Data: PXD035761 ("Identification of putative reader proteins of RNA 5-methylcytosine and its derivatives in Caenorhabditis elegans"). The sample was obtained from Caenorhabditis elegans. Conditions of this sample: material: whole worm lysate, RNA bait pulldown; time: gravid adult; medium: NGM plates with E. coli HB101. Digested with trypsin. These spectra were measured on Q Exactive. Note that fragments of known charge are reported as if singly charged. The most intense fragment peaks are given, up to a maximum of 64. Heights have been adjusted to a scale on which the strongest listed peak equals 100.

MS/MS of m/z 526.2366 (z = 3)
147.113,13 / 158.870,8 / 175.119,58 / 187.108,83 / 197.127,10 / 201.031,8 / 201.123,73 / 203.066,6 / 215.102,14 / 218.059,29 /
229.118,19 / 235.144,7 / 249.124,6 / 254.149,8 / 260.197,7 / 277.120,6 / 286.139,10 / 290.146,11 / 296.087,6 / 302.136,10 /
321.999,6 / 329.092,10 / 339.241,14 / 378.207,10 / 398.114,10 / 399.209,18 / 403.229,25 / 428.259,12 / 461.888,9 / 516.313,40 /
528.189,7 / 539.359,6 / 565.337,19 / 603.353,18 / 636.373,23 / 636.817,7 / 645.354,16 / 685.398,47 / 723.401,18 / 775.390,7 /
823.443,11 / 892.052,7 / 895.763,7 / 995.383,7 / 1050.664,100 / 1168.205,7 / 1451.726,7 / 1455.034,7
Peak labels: {"175.119": "y1", "290.146": "y2", "403.229": "y3", "516.313": "y4", "645.354": "y5", "215.102": "b2", "378.207": "y6-H2O^2+", "528.189": "b5-H2O", "187.108": "a2"}
Top hit: DVESDEEQELIDR
Chance of being right: 0.99
Also possible: -
PTMs: none; Matched intensity: 31%; Bonds covered: 6 of 12; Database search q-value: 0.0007; Precursor neutral mass: 1575.688 Da